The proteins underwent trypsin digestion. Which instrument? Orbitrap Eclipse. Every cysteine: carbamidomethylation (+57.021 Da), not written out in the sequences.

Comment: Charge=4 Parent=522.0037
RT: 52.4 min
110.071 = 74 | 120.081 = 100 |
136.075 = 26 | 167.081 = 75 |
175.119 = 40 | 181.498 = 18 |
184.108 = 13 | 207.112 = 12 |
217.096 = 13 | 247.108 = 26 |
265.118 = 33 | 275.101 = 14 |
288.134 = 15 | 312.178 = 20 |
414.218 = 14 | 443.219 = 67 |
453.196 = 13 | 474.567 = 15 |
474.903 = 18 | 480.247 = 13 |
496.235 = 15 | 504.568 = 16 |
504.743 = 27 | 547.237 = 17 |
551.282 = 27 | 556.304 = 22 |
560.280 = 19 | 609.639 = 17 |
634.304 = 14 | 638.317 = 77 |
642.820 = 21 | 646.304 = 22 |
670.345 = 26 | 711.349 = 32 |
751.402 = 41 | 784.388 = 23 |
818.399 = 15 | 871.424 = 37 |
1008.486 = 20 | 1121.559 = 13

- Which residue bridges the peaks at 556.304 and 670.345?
  The gap is 114.041, which matches asparagine (N), residue mass 114.043.

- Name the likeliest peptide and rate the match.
  QMFSAVHYLHSNNIMHR
Estimated confidence: secure

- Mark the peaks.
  {"immonium H": 110.07, "immonium F": 120.08, "immonium Y": 136.08, "y1": 175.12, "y2": 312.18, "HYL internal": 414.22, "y3": 443.22, "y11+++": 474.57, "y11+++ 13C": 474.90, "y8-NH3++": 496.24, "y8++": 504.74, "b5-H2O": 547.24, "y4": 556.30, "y14+++": 560.28, "y10-NH3++": 634.30, "y10++": 642.82, "b6-H2O": 646.30, "y5": 670.35, "y11++": 711.35, "y6": 784.39, "y7": 871.42, "y8": 1008.49, "y9": 1121.56}

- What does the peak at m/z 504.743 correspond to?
  The identity of the m/z 504.743 peak is y8++: the last 8 residues (HSNNIMHR), charge 2+.

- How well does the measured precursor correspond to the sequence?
  Theoretical m/z 522.0031; mass error +1.2 ppm.

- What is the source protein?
  Calcium-dependent protein kinase 1 (CDPK2A, S8F5F3), residues 379 to 395.